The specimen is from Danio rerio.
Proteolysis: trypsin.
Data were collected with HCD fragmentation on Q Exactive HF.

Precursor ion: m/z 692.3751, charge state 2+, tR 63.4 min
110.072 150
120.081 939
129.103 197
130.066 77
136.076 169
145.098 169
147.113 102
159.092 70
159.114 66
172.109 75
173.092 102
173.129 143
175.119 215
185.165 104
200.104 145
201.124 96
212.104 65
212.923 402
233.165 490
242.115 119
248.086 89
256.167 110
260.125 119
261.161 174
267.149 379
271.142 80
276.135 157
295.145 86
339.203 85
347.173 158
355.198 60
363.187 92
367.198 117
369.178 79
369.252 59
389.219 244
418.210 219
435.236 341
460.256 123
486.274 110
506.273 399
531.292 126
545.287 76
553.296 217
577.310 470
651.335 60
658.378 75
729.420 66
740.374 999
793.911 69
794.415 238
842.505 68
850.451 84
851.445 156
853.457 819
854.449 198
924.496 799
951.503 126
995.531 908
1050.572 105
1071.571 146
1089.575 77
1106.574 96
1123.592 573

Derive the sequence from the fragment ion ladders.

With m/z 692.3751 and charge 2+, the precursor has a neutral mass of 1382.736 Da.

The y series goes from the C-terminus, and its starting value is water plus a proton (19.018):
y1 175.119: +156.101 = R
y3 435.236: +260.117 = maybe L/I + M(+15.99), or P + Y; order not shown
y4 506.273: +71.037 = A
y5 577.310: +71.037 = A
y6 740.374: +163.064 = Y
y7 853.457: +113.083 = L/I
y8 924.496: +71.039 = A
y9 995.531: +71.035 = A
y10 1123.592: +128.061 = Q
From the last y ion up to MH+: 260.15 = maybe F + L/I; order not shown

Take a proton (1.007) as the start and read the b series from the N-terminus:
b2 261.161: +260.154 = maybe F + L/I; order not shown
b3 389.219: +128.058 = Q
b4 460.256: +71.037 = A
b5 531.292: +71.036 = A

That gives [gap 260.154]QAALYAA[gap 260.117]R; these steps do not settle the rest. Mass does not tell L from I, so L stands for either.

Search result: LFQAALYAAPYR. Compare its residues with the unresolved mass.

260.154 = LF (calculated 260.152)
260.117 = PY (calculated 260.116)
Its calculated mass is 1382.735 Da, and the precursor gives 1382.736.

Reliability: 0.99
Identified fragments: [(175.119, "y1"), (435.236, "y3"), (506.273, "y4"), (577.310, "y5"), (740.374, "y6"), (853.457, "y7"), (924.496, "y8"), (995.531, "y9"), (1123.592, "y10"), (261.161, "b2"), (389.219, "b3"), (460.256, "b4"), (531.292, "b5"), (418.210, "y3-NH3"), (1106.574, "y10-NH3"), (233.165, "a2"), (172.109, "int QA-CO"), (200.104, "int QA"), (256.167, "int AAL"), (271.142, "int QAA"), (276.135, "int FQ"), (347.173, "int FQA"), (120.081, "F immonium"), (136.076, "Y immonium")]